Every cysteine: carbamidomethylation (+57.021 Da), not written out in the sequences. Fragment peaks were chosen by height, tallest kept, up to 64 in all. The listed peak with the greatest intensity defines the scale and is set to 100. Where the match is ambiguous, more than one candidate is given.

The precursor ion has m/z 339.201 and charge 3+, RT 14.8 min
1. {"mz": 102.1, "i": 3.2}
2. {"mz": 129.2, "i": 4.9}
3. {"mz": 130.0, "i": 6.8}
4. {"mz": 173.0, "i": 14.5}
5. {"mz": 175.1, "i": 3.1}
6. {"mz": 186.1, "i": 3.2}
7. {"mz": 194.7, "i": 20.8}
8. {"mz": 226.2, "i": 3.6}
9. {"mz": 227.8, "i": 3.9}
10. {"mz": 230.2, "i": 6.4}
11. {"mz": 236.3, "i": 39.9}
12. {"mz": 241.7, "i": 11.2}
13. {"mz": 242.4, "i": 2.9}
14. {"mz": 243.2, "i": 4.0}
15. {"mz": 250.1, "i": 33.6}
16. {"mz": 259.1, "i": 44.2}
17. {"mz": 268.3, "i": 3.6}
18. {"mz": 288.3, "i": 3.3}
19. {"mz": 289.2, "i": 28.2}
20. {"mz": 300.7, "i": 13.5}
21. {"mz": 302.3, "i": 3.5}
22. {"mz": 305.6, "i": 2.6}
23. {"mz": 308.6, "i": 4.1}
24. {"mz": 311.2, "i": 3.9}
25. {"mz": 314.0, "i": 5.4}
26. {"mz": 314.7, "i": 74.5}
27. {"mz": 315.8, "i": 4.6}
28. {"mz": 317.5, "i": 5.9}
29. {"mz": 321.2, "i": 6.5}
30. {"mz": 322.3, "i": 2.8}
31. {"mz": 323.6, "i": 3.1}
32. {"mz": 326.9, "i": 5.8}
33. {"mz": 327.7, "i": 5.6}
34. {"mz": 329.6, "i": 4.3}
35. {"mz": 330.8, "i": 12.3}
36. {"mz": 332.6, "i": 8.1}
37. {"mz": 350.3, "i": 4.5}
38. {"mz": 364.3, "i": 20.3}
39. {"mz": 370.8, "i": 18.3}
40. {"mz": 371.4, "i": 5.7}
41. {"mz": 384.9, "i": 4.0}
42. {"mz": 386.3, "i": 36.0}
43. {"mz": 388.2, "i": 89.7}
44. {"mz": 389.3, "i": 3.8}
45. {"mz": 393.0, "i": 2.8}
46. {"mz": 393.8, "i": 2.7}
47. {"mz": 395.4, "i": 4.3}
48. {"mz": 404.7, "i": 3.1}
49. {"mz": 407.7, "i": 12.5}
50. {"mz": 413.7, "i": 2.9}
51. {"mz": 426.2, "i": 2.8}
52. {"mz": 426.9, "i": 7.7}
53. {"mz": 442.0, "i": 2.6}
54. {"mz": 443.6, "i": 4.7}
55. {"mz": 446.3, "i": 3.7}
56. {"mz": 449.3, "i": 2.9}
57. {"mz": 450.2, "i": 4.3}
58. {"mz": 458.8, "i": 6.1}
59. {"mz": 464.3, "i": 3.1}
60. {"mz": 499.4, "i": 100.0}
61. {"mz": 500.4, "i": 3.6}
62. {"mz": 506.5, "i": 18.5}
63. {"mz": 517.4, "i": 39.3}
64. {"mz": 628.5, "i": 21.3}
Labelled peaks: 175.1 (y1+), 194.7 (y3++), 242.4 (b2+), 250.1 (b5++), 259.1 (y4++), 289.2 (y2+), 314.7 (b6++), 364.3 (b7++), 386.3 (b4+), 388.2 (y3+), 389.3 (y3+ iso1), 499.4 (b5+), 500.4 (b5+ iso1), 517.4 (y4+), 628.5 (b6+)
Match: KLSGIEVNR - secure
Mods: none | Formula: C43H78N14O14 | Calculated mass: 1014.5822 Da | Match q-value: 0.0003 | Protein: Large ribosomal subunit protein bL20 (rplT, P55873) | Protein's organism: Bacillus subtilis | Measured neutral mass: 1014.581 Da | Specificity: one end was not made by the enzyme

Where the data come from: The sample derives from Bacillus subtilis subsp. subtilis str. 168. Recorded for this sample: strain: 168 trp+; material: cells (intracellular proteins); extract: Arg-C digest; method: LTQ Orbitrap Elite, CID. Ions fragmented via CID. Fragment tolerance: 0.5 m/z.